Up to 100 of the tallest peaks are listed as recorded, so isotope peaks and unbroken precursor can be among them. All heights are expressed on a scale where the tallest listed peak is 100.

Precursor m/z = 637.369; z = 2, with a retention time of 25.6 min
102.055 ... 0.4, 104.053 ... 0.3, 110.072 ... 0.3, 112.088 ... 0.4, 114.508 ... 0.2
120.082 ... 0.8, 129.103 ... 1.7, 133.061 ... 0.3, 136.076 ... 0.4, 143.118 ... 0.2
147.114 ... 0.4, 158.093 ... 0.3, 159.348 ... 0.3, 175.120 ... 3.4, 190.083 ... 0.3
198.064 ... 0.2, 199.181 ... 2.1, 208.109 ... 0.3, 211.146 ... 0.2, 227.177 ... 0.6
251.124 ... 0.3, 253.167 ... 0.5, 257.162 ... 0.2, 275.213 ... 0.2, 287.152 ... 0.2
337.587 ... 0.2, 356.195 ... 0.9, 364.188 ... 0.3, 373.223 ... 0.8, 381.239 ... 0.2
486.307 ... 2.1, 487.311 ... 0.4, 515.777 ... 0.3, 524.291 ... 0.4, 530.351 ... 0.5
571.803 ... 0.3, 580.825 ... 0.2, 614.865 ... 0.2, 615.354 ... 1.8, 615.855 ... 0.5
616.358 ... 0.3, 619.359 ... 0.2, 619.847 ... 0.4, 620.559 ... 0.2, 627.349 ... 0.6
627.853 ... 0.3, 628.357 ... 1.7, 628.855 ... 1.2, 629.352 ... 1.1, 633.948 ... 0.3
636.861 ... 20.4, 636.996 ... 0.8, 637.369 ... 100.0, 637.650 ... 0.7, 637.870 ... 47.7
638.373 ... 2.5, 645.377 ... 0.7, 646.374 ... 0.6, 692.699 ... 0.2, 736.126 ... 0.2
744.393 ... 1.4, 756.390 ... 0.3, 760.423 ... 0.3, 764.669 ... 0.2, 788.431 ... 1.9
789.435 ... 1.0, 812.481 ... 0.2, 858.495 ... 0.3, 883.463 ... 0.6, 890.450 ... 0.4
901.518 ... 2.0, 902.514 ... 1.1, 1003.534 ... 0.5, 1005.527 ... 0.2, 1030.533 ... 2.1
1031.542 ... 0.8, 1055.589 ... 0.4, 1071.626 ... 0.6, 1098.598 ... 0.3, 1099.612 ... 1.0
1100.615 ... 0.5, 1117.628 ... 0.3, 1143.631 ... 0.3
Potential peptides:
1. LIFREELPTR: 99%
Mods: none
Calculated mass: 1272.7190 Da
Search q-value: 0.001
Source protein: Cell division ATP-binding protein FtsE (ftsE, A0A1M6C234)
Protein positions: 47-56
Precursor neutral mass: 1272.723 Da
Order taken from the database: F3-R4, P8-T9
Matched peaks:
102.055,imm(E)
112.088,imm(R-NH3)
120.082,imm(F)
158.093,y1-NH3
175.120,y1
199.181,a2
211.146,int LP
227.177,b2
356.195,y3-NH3
364.188,y6-NH3^2+
373.223,y3
486.307,y4
487.311,y4 isotope
515.777,y8-NH3^2+
524.291,y8^2+
530.351,b4
580.825,y9^2+
615.354,y5
616.358,y5 isotope
628.357,parent-H2O^2+
628.855,parent-H2O^2+ isotope
629.352,parent-H2O^2+ 2nd isotope
637.369,parent^2+
637.870,parent^2+ isotope
638.373,parent^2+ 2nd isotope
744.393,y6
788.431,b6
789.435,b6 isotope
883.463,y7-NH3
901.518,b7
902.514,b7 isotope
1030.533,y8-NH3
1031.542,y8-NH3 isotope
1071.626,a9
1099.612,b9
1100.615,b9 isotope
1143.631,y9-NH3

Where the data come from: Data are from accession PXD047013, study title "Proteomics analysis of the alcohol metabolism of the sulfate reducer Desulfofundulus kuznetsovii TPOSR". This sample is of Desulfofundulus sp. TPOSR origin. Experimental condition: strain: TPOSR (DSM 110707); genome: GCF_011393055.1; material: cells; treatment: lactate (20 mM) as electron donor; time: mid-exponential phase. The digest was prepared with trypsin. Spectra were acquired by HCD fragmentation; the instrument was Orbitrap Exploris 480.